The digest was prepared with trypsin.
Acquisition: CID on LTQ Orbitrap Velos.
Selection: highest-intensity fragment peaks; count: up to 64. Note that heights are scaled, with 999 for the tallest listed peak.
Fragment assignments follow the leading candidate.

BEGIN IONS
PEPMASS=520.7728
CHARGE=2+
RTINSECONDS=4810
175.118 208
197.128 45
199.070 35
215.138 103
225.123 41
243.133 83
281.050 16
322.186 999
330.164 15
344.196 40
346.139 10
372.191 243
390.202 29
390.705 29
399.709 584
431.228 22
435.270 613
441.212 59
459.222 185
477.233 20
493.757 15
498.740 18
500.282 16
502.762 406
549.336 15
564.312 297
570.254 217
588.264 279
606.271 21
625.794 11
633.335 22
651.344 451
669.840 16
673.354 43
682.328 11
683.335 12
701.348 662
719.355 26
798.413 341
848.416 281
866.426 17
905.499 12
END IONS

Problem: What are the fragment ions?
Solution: y1 +R 175.118 | y2 +F 322.186 | y3 +I 435.270 | y4 +E 564.312 | y5 +S 651.344 | y6 +F 798.413 | y6^2+ 399.709 | b2 +EI 243.133 | b3 +F 390.202 | b4 +S 477.233 | b5 +E 606.271 | b6 +I 719.355 | b7 +F 866.426 | y5-H2O 633.335 | y6-H2O^2+ 390.705 | b2-H2O 225.123 | b3-H2O 372.191 | b4-H2O 459.222 | b5-H2O 588.264 | b6-H2O 701.348 | b7-H2O 848.416 | a2 215.138 | int SEI 330.164

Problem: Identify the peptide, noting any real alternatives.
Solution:
1. EIFSEIFR	near certain, 99%

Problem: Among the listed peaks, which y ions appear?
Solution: y1, y2, y3, y4, y5 and y6.